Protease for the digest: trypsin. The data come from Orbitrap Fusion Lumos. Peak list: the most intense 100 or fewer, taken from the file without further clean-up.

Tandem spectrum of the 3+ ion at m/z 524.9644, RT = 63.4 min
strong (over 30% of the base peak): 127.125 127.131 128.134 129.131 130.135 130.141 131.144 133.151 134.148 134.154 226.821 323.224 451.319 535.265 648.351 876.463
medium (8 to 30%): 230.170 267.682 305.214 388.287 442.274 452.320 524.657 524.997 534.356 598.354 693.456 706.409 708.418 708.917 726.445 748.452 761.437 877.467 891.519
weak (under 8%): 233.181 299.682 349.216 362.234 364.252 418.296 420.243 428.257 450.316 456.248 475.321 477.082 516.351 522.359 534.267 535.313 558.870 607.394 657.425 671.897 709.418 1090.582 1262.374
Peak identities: {"451.319": "y1 +K[+304.2071]", "598.354": "y2 +M[+15.9949]", "299.682": "y2^2", "349.216": "y3^2 +V", "420.243": "b1 +[+304.2071]-D", "535.265": "b2 +D", "648.351": "b3 +I", "761.437": "b4 +I", "876.463": "b5 +D", "534.356": "y2-CH4SO", "267.682": "y2-CH4SO^2", "748.452": "y4-CH4SO", "305.214": "intact tag", "127.125": "tag reporter", "127.131": "tag reporter", "128.134": "tag reporter", "129.131": "tag reporter", "130.135": "tag reporter", "130.141": "tag reporter", "131.144": "tag reporter", "133.151": "tag reporter", "134.148": "tag reporter", "134.154": "tag reporter", "452.320": "y1 13C", "877.467": "b5 13C"}
Candidate: [+304.2071]-DDIIDVM[+15.9949]K[+304.2071] - firm
Monoisotopic mass: 1571.8726 Da | Explained intensity: 73% | Cleavages seen: 7 of 7 | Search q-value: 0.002